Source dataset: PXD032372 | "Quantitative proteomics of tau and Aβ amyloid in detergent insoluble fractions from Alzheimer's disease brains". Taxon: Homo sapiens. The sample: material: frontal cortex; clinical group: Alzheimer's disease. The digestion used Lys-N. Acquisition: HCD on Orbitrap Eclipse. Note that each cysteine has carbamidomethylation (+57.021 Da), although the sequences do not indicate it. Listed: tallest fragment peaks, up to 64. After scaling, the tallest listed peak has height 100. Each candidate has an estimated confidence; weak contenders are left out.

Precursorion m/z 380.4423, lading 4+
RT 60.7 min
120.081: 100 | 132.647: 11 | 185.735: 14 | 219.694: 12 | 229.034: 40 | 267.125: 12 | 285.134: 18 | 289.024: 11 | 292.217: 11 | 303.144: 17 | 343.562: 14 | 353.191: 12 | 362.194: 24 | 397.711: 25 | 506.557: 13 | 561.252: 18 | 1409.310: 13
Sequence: KQHVTEAFQFHF
Confidence: fairly confident
Formula: C72H99N19O18
Explained intensity: 59%
Cleavages seen: 3 of 11
Source protein: D-3-phosphoglycerate dehydrogenase (PHGDH, O43175)
Protein's organism: Homo sapiens
Stretches of unproven order: K1-E6, F8-F10, H11-F12
Matched peaks:
mz,ion
120.08,b2-H2O^2
285.13,y2-H2O
303.14,y2
353.19,b6-H2O^2
362.19,b6^2
397.71,b7^2
561.25,y4-NH3